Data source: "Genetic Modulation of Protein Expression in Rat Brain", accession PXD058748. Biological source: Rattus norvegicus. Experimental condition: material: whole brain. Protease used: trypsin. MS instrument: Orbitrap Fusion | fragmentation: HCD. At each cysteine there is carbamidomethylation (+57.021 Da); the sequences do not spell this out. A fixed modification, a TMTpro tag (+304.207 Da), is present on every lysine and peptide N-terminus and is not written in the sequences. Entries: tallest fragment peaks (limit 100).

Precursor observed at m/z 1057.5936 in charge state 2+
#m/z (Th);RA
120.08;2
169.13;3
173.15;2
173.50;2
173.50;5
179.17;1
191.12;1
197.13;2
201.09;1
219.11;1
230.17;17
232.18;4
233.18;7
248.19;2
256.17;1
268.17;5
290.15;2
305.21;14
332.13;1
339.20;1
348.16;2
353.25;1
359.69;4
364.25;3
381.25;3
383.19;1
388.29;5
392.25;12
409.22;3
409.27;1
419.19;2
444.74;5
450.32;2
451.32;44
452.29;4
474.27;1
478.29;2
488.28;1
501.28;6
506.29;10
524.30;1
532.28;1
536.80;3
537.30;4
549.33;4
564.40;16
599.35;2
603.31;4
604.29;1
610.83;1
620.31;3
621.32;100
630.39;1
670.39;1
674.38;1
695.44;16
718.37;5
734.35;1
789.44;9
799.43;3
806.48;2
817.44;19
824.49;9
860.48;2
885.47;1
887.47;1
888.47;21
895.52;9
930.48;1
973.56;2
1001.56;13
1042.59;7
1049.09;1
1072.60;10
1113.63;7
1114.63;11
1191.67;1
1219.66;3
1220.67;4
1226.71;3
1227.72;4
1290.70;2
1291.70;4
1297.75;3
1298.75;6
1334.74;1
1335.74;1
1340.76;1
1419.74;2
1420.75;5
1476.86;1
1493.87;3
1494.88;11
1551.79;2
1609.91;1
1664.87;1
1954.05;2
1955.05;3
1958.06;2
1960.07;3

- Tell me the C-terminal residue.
  The residue is lysine (K).

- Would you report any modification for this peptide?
  Modifications to report: none.

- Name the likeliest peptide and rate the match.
  SNDPVALAFAEMLK (0.99)

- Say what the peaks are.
  120.08 is imm F; 169.13 is internal-PV-28; 191.12 is internal-AF-28; 197.13 is internal-PV; 201.09 is internal-AE; 219.11 is internal-AF; 256.17 is internal-ALA; 268.17 is internal-PVA; 290.15 is internal-AFA; 305.21 is cleaved tag; 332.13 is internal-AEM; 348.16 is internal-FAE; 364.25 is a1; 381.25 is internal-PVAL; 383.19 is internal-DPVA; 392.25 is b1; 419.19 is internal-AFAE; 451.32 is y1; 452.29 is internal-PVALA; 478.29 is a2; 488.28 is b2-18; 506.29 is b2; 564.40 is y2; 599.35 is internal-PVALAF; 603.31 is b3-18; 604.29 is b3-17; 621.32 is b3; 695.44 is y3; 718.37 is b4; 789.44 is a5; 799.43 is b5-18; 806.48 is y4-18; 817.44 is b5; 824.49 is y4; 860.48 is a6; 888.47 is b6; 895.52 is y5; 973.56 is a7; 1001.56 is b7; 1042.59 is y6; 1049.09 is parent-17^2; 1072.60 is b8; 1113.63 is y7; 1191.67 is a9; 1219.66 is b9; 1220.67 is b9 iso1; 1226.71 is y8; 1290.70 is b10; 1291.70 is b10 iso1; 1297.75 is y9; 1419.74 is b11; 1493.87 is y11

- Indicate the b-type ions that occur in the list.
  b1, b2, b3, b4, b5, b6, b7, b8, b9, b10 and b11.

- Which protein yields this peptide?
  Tropomodulin-2 (Tmod2, P70566), residues 238 to 251.